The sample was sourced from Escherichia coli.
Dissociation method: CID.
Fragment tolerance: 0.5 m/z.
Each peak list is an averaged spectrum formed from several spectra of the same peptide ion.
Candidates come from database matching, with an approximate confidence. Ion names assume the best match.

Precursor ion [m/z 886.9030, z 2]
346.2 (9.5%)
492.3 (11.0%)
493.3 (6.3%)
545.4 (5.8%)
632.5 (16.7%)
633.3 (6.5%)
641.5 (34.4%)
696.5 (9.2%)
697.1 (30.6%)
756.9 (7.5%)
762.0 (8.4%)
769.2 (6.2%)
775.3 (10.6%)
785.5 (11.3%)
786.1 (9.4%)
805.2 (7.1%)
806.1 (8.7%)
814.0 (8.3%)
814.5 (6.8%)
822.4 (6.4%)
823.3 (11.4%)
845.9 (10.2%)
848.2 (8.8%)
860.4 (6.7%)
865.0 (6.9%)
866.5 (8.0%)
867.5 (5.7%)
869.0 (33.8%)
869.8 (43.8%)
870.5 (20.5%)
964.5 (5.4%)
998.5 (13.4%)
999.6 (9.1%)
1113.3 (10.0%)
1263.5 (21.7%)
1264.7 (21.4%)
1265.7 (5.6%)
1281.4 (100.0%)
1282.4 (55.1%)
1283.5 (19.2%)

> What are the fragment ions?
346.2: b(3)-H2O | 492.3: b(4) | 545.4: y(5) | 641.5: y(12)^2 | 696.5: y(13)-H2O^2 | 762.0: y(14)^2 | 769.2: y(7) | 775.3: b(7) | 785.5: b(14)^2 | 814.0: b(15)^2 | 866.5: y(8)-NH3 | 867.5: y(8)-NH3 iso1 | 998.5: y(9) | 999.6: y(9) iso1 | 1113.3: y(10) | 1263.5: y(12)-H2O | 1264.7: y(12)-H2O iso1 | 1281.4: y(12) | 1282.4: y(12) iso1

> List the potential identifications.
{"YSLQPADDNHSFGHGK": "almost certain"}

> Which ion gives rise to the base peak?
The annotation at m/z 1281.4 is y(12), which stands for the last 12 residues (PADDNHSFGHGK), charge 1+.

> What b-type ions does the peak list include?
b4, b7, b14 and b15.